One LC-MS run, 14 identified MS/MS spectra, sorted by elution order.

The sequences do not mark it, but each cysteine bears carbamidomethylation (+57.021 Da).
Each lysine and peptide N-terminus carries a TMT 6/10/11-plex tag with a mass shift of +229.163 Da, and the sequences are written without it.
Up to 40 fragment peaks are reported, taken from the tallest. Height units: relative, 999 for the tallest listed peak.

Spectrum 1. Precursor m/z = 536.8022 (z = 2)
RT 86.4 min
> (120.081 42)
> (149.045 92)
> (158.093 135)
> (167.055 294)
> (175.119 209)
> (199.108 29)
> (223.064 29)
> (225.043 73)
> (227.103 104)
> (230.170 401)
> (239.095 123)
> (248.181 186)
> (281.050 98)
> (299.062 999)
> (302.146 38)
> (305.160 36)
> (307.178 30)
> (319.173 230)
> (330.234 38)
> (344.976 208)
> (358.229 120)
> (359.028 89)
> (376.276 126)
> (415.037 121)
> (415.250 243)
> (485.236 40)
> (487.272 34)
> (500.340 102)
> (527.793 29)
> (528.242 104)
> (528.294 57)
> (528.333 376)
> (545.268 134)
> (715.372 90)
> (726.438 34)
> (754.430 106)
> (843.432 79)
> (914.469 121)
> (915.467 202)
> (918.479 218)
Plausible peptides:
1) QGLPESGR (0.95)
Formula: C42[13C]4H78N13[15N]O15
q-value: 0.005
Taxon: Homo sapiens
Interpreted peaks:
m/z 158.09: y1-NH3
m/z 175.12: y1
m/z 230.17: whole tag
m/z 302.15: y3-NH3
m/z 319.17: y3
m/z 330.23: a1
m/z 358.23: b1
m/z 415.25: b2
m/z 500.34: a3
m/z 527.79: p-H2O 2+
m/z 528.24: y5-NH3
m/z 528.33: b3
m/z 545.27: y5
m/z 715.37: y7
m/z 726.44: a5
m/z 754.43: b5

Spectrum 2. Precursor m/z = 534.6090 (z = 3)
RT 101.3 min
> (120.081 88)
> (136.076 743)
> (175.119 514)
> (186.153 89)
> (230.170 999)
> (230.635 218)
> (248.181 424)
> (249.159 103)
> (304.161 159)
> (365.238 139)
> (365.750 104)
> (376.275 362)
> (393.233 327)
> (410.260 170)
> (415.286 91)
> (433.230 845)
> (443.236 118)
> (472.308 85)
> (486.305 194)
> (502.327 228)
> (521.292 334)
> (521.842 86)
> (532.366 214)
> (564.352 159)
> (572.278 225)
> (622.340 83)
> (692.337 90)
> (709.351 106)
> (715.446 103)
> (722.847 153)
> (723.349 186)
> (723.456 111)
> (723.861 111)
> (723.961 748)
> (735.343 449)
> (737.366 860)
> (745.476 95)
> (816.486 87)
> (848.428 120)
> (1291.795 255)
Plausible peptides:
1) YQTDLYERER (0.99)
Formula: C67[13C]4H109N18[15N]O23
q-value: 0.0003
Taxon: Homo sapiens
Interpreted peaks:
m/z 136.08: immonium Y
m/z 175.12: y1
m/z 230.17: whole tag
m/z 230.64: y3 2+
m/z 304.16: y2
m/z 365.24: a1
m/z 393.23: b1
m/z 433.23: y6 2+
m/z 443.24: y3-NH3
m/z 521.29: b2
m/z 572.28: y4-NH3
m/z 622.34: b3
m/z 735.34: y5-NH3
m/z 737.37: b4
m/z 848.43: y6-NH3

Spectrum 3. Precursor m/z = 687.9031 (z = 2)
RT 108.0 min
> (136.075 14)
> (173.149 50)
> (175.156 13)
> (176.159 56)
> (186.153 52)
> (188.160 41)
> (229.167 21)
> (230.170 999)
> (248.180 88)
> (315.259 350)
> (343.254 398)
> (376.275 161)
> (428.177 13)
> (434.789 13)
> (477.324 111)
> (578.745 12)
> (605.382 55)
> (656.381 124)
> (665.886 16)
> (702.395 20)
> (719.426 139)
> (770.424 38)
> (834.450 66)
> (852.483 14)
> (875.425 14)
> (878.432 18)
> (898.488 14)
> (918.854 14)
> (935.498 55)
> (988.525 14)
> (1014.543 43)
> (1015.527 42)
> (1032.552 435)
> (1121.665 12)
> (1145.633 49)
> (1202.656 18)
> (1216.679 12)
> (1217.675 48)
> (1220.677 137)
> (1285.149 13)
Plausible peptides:
1) LPTDNQTK (0.99)
Formula: C54[13C]8H105N13[15N]2O19
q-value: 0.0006
Interpreted peaks:
m/z 230.17: whole tag
m/z 315.26: a1
m/z 343.25: b1
m/z 376.28: y1
m/z 428.18: internal-PTDN
m/z 477.32: y2
m/z 605.38: y3
m/z 656.38: b4
m/z 702.40: y4-NH3
m/z 719.43: y4
m/z 770.42: b5
m/z 834.45: y5
m/z 898.49: b6
m/z 935.50: y6
m/z 1014.54: y7-H2O
m/z 1015.53: y7-NH3
m/z 1032.55: y7

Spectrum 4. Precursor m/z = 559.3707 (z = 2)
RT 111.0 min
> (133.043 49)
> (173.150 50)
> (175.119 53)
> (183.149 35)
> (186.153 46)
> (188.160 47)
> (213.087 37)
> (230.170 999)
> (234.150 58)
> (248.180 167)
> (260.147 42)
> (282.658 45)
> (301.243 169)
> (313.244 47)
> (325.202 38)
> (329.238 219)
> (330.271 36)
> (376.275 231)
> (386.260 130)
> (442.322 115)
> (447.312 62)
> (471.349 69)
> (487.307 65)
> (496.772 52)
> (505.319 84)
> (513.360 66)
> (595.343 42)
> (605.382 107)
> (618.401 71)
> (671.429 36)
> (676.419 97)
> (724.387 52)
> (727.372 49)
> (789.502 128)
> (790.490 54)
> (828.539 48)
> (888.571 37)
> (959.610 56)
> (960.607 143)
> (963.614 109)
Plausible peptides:
1) VLAGTAK (0.98)
Formula: C45[13C]8H94N10[15N]2O13
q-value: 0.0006
Taxon: Homo sapiens
Interpreted peaks:
m/z 230.17: whole tag
m/z 301.24: a1
m/z 329.24: b1
m/z 376.28: y1
m/z 442.32: b2
m/z 447.31: y2
m/z 513.36: b3
m/z 605.38: y4
m/z 671.43: b5
m/z 676.42: y5
m/z 789.50: y6

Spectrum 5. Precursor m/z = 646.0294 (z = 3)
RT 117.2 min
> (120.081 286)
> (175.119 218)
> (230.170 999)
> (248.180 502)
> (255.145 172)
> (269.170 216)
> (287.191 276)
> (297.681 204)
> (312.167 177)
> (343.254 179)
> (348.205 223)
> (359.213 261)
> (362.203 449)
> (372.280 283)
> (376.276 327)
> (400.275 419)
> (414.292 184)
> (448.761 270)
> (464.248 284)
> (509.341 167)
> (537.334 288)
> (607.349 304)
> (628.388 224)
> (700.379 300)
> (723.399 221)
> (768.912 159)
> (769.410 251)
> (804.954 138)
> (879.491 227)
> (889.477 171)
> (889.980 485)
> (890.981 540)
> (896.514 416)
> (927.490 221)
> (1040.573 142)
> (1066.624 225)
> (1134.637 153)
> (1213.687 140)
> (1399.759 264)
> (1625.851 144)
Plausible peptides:
1) IGHYMKDCPK (0.90)
Formula: C78[13C]12H145N18[15N]3O21S2
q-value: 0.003
Taxon: Homo sapiens
Interpreted peaks:
m/z 230.17: whole tag
m/z 269.17: b3 2+
m/z 343.25: b1
m/z 372.28: a2
m/z 376.28: y1
m/z 400.28: b2
m/z 509.34: a3
m/z 537.33: b3
m/z 700.38: y7 2+
m/z 768.91: y8 2+
m/z 769.41: y8 2+ 13C
m/z 1399.76: y7

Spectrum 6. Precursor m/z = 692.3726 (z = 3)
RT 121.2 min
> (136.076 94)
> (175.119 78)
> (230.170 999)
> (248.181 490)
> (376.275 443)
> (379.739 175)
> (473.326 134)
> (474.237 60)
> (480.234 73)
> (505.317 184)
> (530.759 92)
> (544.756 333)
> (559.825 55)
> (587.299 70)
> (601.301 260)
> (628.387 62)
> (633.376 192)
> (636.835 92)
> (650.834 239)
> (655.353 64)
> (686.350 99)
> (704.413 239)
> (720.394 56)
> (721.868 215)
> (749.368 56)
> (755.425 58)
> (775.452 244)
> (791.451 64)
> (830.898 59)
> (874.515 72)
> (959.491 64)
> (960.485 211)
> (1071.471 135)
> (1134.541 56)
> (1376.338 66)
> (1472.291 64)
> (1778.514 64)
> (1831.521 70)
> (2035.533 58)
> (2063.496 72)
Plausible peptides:
1) DEERAEEIVAAQEK (0.99)
Formula: C82[13C]8H149N21[15N]2O32
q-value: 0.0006
Taxon: Homo sapiens
Interpreted peaks:
m/z 230.17: whole tag
m/z 376.28: y1
m/z 474.24: b2
m/z 480.23: b6 2+
m/z 505.32: y2
m/z 544.76: b7 2+
m/z 601.30: b8 2+
m/z 633.38: y3
m/z 650.83: b9 2+
m/z 686.35: b10 2+
m/z 704.41: y4
m/z 721.87: b11 2+
m/z 775.45: y5
m/z 874.52: y6
m/z 1071.47: b7-NH3

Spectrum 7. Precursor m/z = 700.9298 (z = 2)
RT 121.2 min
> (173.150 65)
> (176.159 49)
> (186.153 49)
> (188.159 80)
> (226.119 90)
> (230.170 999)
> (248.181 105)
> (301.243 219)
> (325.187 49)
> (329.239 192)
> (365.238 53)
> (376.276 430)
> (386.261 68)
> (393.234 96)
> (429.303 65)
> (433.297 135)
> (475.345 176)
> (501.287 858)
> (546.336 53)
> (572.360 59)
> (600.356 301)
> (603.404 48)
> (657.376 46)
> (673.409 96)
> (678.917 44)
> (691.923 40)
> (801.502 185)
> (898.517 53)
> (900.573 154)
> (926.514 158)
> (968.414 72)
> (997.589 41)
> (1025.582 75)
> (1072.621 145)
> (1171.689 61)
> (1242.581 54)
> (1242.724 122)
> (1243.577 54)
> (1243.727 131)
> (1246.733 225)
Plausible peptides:
1) VGDVTPQVK (0.99)
Formula: C57[13C]8H111N13[15N]2O18
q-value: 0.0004
Taxon: Homo sapiens
Interpreted peaks:
m/z 226.12: internal-PQ
m/z 230.17: whole tag
m/z 301.24: a1
m/z 325.19: internal-PQV
m/z 329.24: b1
m/z 376.28: y1
m/z 386.26: b2
m/z 475.35: y2
m/z 501.29: b3
m/z 572.36: a4
m/z 600.36: b4
m/z 603.40: y3
m/z 691.92: p-H2O 2+
m/z 801.50: y5
m/z 898.52: a7
m/z 900.57: y6
m/z 926.51: b7
m/z 997.59: y7-H2O
m/z 1025.58: b8
m/z 1072.62: y8

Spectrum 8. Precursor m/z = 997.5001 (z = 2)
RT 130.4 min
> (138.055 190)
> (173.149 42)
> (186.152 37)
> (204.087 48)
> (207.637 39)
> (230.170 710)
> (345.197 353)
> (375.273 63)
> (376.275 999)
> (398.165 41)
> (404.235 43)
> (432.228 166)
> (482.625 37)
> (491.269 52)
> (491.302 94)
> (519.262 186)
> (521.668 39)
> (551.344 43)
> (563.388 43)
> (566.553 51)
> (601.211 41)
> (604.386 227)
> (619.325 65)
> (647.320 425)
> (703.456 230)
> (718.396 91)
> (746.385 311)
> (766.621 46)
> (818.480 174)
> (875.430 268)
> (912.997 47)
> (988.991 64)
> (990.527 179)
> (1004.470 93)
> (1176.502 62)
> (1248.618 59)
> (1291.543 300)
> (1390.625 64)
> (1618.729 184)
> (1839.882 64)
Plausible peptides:
1) DSSQVEEGDDVLDK (0.99)
Formula: C77[13C]8H138N18[15N]2O34
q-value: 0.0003
Taxon: Homo sapiens
Interpreted peaks:
m/z 230.17: whole tag
m/z 345.20: b1
m/z 376.28: y1
m/z 404.24: a2
m/z 432.23: b2
m/z 491.27: a3
m/z 491.30: y2
m/z 519.26: b3
m/z 604.39: y3
m/z 619.33: a4
m/z 647.32: b4
m/z 703.46: y4
m/z 718.40: a5
m/z 746.39: b5
m/z 818.48: y5
m/z 875.43: b6
m/z 988.99: p-NH3 2+
m/z 990.53: y7
m/z 1004.47: b7
m/z 1248.62: y9
m/z 1291.54: b10
m/z 1390.63: b11
m/z 1618.73: b13

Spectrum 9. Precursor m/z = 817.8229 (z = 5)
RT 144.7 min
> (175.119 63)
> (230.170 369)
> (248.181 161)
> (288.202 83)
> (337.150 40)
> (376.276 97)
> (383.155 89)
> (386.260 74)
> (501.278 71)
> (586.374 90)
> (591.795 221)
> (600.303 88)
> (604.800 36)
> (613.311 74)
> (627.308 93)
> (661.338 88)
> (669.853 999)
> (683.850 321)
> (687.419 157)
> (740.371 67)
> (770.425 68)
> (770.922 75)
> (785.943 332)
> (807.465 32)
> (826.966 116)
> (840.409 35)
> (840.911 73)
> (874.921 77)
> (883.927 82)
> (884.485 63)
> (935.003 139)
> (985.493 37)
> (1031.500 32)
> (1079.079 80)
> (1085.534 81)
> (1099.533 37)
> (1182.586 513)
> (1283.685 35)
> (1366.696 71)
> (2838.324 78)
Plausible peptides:
1) HNLFEDNM[Oxidation]ALPSESVSSLTDLKPPTGSNQASPAR (0.90)
Formula: C169[13C]8H284N46[15N]2O60S
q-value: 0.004
Taxon: Homo sapiens
Interpreted peaks:
m/z 175.12: y1
m/z 230.17: whole tag
m/z 501.28: y5
m/z 586.37: internal-DLK
m/z 591.80: y12 2+
m/z 687.42: internal-TDLK
m/z 770.43: y13 2+
m/z 770.92: y13 2+ 13C
m/z 826.97: y14 2+
m/z 884.49: y15 2+
m/z 935.00: y16 2+
m/z 985.49: b6
m/z 1085.53: y11
m/z 1099.53: b7
m/z 1182.59: y12
m/z 1366.70: b10-CH4SO

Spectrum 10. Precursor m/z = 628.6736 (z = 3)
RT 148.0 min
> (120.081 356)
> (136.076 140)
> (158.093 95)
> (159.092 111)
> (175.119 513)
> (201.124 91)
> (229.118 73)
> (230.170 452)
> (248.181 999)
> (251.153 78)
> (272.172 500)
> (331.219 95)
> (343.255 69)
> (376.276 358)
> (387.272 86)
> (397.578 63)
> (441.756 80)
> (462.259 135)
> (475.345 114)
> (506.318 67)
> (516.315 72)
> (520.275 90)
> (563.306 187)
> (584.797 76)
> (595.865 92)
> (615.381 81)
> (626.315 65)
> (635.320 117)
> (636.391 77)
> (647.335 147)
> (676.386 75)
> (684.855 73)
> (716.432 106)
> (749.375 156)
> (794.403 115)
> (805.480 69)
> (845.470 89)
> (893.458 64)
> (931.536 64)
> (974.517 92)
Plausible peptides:
1) DRYFVEETVEVIR (0.99)
Formula: C82[13C]4H135N20[15N]O26
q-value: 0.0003
Taxon: Homo sapiens
Interpreted peaks:
m/z 120.08: immonium F
m/z 136.08: immonium Y
m/z 158.09: y1-NH3
m/z 175.12: y1
m/z 201.12: internal-TV
m/z 229.12: internal-VE
m/z 230.17: whole tag
m/z 251.15: b2 2+
m/z 387.27: y3
m/z 516.32: y4
m/z 520.28: b6 2+
m/z 584.80: b7 2+
m/z 615.38: y5
m/z 626.32: b8-H2O 2+
m/z 635.32: b8 2+
m/z 647.34: b3-NH3
m/z 684.86: b9 2+
m/z 716.43: y6
m/z 749.38: b10 2+
m/z 794.40: b4-NH3
m/z 845.47: y7
m/z 974.52: y8

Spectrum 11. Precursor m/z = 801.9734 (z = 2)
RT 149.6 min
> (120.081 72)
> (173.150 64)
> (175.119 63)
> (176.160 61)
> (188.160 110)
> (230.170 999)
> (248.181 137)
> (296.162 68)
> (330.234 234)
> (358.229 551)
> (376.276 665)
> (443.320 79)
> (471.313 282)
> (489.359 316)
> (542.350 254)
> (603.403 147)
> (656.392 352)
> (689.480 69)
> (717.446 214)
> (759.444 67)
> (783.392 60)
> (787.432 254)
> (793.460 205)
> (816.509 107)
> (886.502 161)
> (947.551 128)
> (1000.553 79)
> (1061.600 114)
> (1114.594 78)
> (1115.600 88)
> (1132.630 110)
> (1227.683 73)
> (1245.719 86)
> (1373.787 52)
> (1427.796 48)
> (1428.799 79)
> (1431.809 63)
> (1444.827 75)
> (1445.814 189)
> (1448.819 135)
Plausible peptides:
1) QLANMVNNLK (0.99)
Formula: C64[13C]8H125N17[15N]2O19S
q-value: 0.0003
Taxon: Homo sapiens
Interpreted peaks:
m/z 230.17: whole tag
m/z 330.23: a1
m/z 358.23: b1
m/z 376.28: y1
m/z 443.32: a2
m/z 471.31: b2
m/z 489.36: y2
m/z 542.35: b3
m/z 603.40: y3
m/z 656.39: b4
m/z 717.45: y4
m/z 759.44: a5
m/z 787.43: b5
m/z 793.46: p-NH3 2+
m/z 816.51: y5
m/z 886.50: b6
m/z 947.55: y6
m/z 1000.55: b7
m/z 1061.60: y7
m/z 1114.59: b8
m/z 1115.60: y8-NH3
m/z 1132.63: y8
m/z 1227.68: b9
m/z 1245.72: y9

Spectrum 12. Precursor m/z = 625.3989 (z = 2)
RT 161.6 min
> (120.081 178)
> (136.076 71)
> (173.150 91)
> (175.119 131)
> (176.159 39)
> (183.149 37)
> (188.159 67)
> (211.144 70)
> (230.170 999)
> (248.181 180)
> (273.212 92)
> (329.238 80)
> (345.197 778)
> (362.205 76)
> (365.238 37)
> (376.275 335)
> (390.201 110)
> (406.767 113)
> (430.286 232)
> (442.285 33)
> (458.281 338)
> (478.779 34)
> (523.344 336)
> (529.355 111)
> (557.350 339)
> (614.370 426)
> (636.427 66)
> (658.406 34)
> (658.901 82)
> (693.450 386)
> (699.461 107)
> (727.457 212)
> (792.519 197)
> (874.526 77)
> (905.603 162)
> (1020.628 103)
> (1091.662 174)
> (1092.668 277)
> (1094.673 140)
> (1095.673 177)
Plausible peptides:
1) DLVGIFK (0.99)
Formula: C54[13C]8H102N10[15N]2O14
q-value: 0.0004
Taxon: Homo sapiens
Interpreted peaks:
m/z 120.08: immonium F
m/z 230.17: whole tag
m/z 345.20: b1
m/z 376.28: y1
m/z 430.29: a2
m/z 458.28: b2
m/z 523.34: y2
m/z 529.36: a3
m/z 557.35: b3
m/z 614.37: b4
m/z 636.43: y3
m/z 693.45: y4
m/z 699.46: a5
m/z 727.46: b5
m/z 792.52: y5
m/z 874.53: b6
m/z 905.60: y6

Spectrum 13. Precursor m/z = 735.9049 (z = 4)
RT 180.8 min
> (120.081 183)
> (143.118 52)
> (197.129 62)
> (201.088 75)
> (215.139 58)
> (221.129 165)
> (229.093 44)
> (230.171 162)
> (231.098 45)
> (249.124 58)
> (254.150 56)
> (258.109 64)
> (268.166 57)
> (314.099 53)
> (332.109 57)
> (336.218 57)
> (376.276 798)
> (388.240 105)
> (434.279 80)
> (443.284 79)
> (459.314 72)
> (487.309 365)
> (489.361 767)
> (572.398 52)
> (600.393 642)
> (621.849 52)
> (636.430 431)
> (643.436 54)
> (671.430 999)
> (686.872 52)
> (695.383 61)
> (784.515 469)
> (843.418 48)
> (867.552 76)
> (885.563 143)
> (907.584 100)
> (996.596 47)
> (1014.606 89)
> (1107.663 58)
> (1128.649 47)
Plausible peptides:
1) GTVLALTENNFDDTIAEGITFIK (0.99)
Formula: C127[13C]8H216N28[15N]2O42
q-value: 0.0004
Taxon: Homo sapiens
Interpreted peaks:
m/z 120.08: immonium F
m/z 197.13: internal-LT-H2O
m/z 201.09: internal-AE
m/z 215.14: internal-LT
m/z 221.13: internal-TF-CO
m/z 229.09: internal-NN
m/z 230.17: whole tag
m/z 231.10: internal-TE
m/z 249.12: internal-TF
m/z 258.11: internal-AEG
m/z 314.10: internal-DDT-H2O
m/z 332.11: internal-DDT
m/z 376.28: y1
m/z 388.24: b2
m/z 459.31: a3
m/z 487.31: b3
m/z 489.36: y2
m/z 572.40: a4
m/z 600.39: b4
m/z 636.43: y3
m/z 643.44: a5
m/z 671.43: b5
m/z 784.52: b6
m/z 867.55: b7-H2O
m/z 885.56: b7
m/z 907.58: y6
m/z 996.60: b8-H2O
m/z 1014.61: b8
m/z 1107.66: y8
m/z 1128.65: b9

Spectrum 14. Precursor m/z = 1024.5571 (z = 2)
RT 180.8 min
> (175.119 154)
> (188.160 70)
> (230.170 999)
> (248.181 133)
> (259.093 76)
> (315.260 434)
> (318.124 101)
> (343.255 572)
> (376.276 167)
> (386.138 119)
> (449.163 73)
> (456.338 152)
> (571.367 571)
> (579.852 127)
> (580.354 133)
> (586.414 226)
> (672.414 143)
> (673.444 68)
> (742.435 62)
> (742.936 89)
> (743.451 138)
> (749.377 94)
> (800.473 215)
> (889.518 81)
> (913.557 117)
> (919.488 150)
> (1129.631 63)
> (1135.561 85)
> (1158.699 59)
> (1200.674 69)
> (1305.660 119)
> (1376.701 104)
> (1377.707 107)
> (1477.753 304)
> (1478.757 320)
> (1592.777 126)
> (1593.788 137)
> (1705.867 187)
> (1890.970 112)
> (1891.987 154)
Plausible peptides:
1) IIDTAGLSEAVGLLMCR (0.99)
Formula: C85[13C]4H155N22[15N]O27S2
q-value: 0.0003
Taxon: Homo sapiens
Interpreted peaks:
m/z 175.12: y1
m/z 230.17: whole tag
m/z 315.26: a1
m/z 318.12: y2-NH3
m/z 343.26: b1
m/z 449.16: y3-NH3
m/z 456.34: b2
m/z 571.37: b3
m/z 672.41: b4
m/z 743.45: b5
m/z 749.38: y6
m/z 800.47: b6
m/z 913.56: b7
m/z 919.49: y8
m/z 1129.63: b9
m/z 1135.56: y10
m/z 1200.67: b10
m/z 1305.66: y12
m/z 1376.70: y13
m/z 1377.71: y13 13C
m/z 1477.75: y14
m/z 1478.76: y14 13C
m/z 1592.78: y15
m/z 1593.79: y15 13C
m/z 1705.87: y16

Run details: The sample was prepared from Homo sapiens. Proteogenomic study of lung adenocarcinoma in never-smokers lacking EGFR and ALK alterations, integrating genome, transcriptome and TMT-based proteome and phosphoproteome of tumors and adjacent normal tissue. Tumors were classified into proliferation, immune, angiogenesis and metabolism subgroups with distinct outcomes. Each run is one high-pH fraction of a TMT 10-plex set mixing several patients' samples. Enzyme: trypsin. These are HCD spectra acquired on Q Exactive.